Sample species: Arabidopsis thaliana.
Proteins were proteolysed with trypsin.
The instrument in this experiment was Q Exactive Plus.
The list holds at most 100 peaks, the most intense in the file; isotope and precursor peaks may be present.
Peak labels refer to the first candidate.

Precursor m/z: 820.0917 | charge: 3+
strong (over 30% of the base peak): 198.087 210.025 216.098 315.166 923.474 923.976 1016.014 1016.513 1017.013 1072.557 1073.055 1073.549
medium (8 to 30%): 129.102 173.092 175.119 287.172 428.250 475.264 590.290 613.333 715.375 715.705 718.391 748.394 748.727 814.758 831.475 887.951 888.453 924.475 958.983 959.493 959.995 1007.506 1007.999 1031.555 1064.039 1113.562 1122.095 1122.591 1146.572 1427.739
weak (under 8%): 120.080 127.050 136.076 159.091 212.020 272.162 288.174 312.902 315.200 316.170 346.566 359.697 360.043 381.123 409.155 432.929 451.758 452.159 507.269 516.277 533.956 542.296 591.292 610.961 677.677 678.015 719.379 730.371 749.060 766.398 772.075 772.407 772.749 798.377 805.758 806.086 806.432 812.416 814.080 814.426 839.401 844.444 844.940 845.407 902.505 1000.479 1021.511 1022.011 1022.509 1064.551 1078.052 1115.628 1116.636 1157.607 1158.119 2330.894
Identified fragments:
m/z 175.119: y1 +R
m/z 475.264: y4 +AQT
m/z 590.290: y5 +D
m/z 718.391: y6 +K
m/z 359.697: y6++
m/z 831.475: y7 +L
m/z 902.505: y8 +A
m/z 451.758: y8++
m/z 1031.555: y9 +E
m/z 516.277: y9++
m/z 1146.572: y10 +D
m/z 844.444: y15++
m/z 887.951: y16++ +S
m/z 923.474: y17++ +A
m/z 958.983: y18++ +A
m/z 1016.014: y19++ +N
m/z 1072.557: y20++ +I
m/z 715.375: y20+++
m/z 1122.095: y21++ +V
m/z 748.394: y21+++
m/z 1157.607: y22++ +A
m/z 772.075: y22+++
m/z 216.098: b2 +[Carbamyl]-TA
m/z 315.166: b3 +V
m/z 428.250: b4 +I
m/z 542.296: b5 +N
m/z 613.333: b6 +A
m/z 1427.739: b14
m/z 507.269: y9-H2O++
m/z 1007.506: y19-NH3++
m/z 1064.039: y20-NH3++
m/z 1113.562: y21-NH3++
m/z 198.087: b2-H2O
m/z 287.172: a3
m/z 814.080: p-H2O+++
m/z 814.426: p-NH3+++
m/z 288.174: a3 isotope
m/z 316.170: b3 isotope
m/z 591.292: y5 isotope
m/z 715.705: y20+++ isotope
m/z 748.727: y21+++ isotope
m/z 749.060: y21+++ 2nd isotope
m/z 772.407: y22+++ isotope
m/z 844.940: y15++ isotope
m/z 888.453: y16++ isotope
m/z 923.976: y17++ isotope
m/z 924.475: y17++ 2nd isotope
m/z 959.493: y18++ isotope
m/z 959.995: y18++ 2nd isotope
m/z 1007.999: y19-NH3++ isotope
m/z 1016.513: y19++ isotope
m/z 1017.013: y19++ 2nd isotope
m/z 1073.055: y20++ isotope
m/z 1073.549: y20++ 2nd isotope
m/z 1122.591: y21++ isotope
Sequences that fit:
- [Carbamyl]-TAVINAASGRQTVDEALKDAQTR, 90%
Modified residues: carbamylation on the N-terminus | Mass error: -1.6 ppm | Share of listed intensity explained: 82% | Bonds covered: 16 of 22 | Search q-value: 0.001 | Neutral mass: 2457.253 Da | Order taken from the database: G9-V13, A20-T22